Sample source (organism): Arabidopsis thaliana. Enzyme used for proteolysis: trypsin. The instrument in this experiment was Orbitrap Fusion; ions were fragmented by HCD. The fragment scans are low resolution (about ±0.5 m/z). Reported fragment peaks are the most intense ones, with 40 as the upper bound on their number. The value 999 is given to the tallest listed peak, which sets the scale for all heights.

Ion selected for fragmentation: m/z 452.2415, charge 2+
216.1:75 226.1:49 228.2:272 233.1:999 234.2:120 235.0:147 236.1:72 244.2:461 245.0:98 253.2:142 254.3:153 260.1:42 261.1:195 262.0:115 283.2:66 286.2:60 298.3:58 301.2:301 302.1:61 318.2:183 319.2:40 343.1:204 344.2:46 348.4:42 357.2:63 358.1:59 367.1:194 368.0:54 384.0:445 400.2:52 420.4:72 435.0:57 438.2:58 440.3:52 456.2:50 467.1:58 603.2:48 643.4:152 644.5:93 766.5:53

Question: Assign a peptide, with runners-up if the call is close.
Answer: M(ox)IGWVKPG (good)

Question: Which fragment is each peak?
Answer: a2 233.1, b2 261.1, y3-H2O 283.2, y3 301.2, b3 318.2, y4 400.2, b5 603.2, y6 643.4

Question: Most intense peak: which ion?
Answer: The ion observed at m/z 233.1 is a2. It represents the first 2 residues (MI), charge 1+, minus CO.

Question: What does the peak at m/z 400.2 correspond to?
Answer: The ion y4 gives the peak at m/z 400.2; it corresponds to the last 4 residues (VKPG), charge 1+.